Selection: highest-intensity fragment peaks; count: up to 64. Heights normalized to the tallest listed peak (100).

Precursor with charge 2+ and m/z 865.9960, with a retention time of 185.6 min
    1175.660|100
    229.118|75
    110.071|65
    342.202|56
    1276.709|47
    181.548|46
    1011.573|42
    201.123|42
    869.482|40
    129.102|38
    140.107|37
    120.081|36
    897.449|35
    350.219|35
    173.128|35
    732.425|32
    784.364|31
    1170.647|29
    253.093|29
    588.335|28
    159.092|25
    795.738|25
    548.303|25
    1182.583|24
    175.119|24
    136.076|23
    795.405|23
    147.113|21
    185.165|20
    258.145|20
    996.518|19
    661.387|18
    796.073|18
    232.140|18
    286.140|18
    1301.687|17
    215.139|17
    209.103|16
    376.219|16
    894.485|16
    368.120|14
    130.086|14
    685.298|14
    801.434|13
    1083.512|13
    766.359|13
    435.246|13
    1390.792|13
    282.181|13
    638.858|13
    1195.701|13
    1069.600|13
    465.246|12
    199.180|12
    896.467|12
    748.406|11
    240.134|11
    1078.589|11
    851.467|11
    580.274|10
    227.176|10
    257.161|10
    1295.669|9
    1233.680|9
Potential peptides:
1. DLLLTPK(prop)C(cam)LYLIGR 0.90
Formula: C80H135N19O21S
Calculated monoisotopic mass: 1729.9801 Da
Bond coverage: 7 of 13
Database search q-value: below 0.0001
Protein match: Unconventional myosin-Ie (MYO1E, Q12965)
Protein positions: 783-796
Protein's organism: Homo sapiens
Precursor neutral mass: 1729.977 Da
Residues the ladder does not order: D1-L2, P6-K7, C8-I12
Annotated peaks: 136.076 immonium Y | 175.119 y1 | 201.123 a2 | 229.118 b2 | 232.140 y2 | 342.202 b3 | 588.335 y9++ | 638.858 y10++ | 894.485 y7 | 1175.660 y9 | 1276.709 y10

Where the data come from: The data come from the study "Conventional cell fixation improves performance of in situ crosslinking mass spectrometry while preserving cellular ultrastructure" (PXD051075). The study's record names Escherichia coli and Homo sapiens. Sample details: strain: A549; material: cells; treatment: no fixation; dose: 1 mM labeling reagent; time: 30 min labeling; medium: Ham's F-12K with 10% FBS. Cleavage enzyme: trypsin. Spectra were recorded on Orbitrap Eclipse using HCD fragmentation.